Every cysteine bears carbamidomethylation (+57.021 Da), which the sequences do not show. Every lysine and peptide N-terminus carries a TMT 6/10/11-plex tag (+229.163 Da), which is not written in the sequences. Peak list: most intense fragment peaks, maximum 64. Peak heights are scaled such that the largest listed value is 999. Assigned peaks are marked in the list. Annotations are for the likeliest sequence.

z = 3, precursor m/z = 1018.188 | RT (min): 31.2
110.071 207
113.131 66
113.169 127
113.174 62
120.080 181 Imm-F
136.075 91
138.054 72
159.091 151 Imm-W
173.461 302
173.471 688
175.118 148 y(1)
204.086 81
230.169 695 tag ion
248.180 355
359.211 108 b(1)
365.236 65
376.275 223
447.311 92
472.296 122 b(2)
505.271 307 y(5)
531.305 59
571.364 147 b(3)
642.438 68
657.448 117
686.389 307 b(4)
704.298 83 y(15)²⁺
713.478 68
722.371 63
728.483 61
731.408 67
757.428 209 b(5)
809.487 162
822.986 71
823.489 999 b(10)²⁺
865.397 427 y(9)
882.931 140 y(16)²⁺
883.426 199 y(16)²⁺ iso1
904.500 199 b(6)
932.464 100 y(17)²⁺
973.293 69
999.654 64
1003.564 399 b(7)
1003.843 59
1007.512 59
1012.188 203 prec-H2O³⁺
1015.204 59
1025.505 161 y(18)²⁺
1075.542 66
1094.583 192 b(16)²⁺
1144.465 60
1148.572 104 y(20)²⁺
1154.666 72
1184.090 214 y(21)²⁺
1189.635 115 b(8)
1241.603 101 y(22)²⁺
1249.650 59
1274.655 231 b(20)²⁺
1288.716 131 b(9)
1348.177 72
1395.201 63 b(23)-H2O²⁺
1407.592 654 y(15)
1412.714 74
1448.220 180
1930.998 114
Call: ELVDAFVWVKPGGESDGTSDTSAAR
Reliability: 99%
Alternative assignments: n/a
Mods: only the fixed ones; Elemental formula: C128[13C]8H212N32[15N]2O45; Theoretical neutral mass: 3051.5555 Da; Bond coverage: 13 of 24; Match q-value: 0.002; From protein: Glucanase (CTHT_0050750, G0SD43); Organism: Chaetomium thermophilum; Observed mass: 3051.542 Da; Peptide ends: one end was not made by the enzyme

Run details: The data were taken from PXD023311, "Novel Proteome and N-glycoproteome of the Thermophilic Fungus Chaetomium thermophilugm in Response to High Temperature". organism=Thermochaetoides thermophila. The study asks how the thermophilic fungus Chaetomium thermophilum adapts to high temperature. Mycelia grown for 3 days at the minimum, optimum and maximum growth temperatures (30, 50 and 55 °C) were compared by TMT-labelled quantitative proteomics and HILIC-enriched N-glycoproteomics. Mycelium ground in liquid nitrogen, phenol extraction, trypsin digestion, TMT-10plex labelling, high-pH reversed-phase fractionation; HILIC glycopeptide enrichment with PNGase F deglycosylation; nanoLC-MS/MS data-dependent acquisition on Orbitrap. Sample details: strain: CGMCC 3.17990; material: mycelium; medium: CCM medium; time: 3 days growth; temperature: 30, 50 and 55 °C mixed in one TMT set; fraction: 18. Protease for the digest: trypsin. Fragment spectra were generated by HCD and measured on Q Exactive Plus.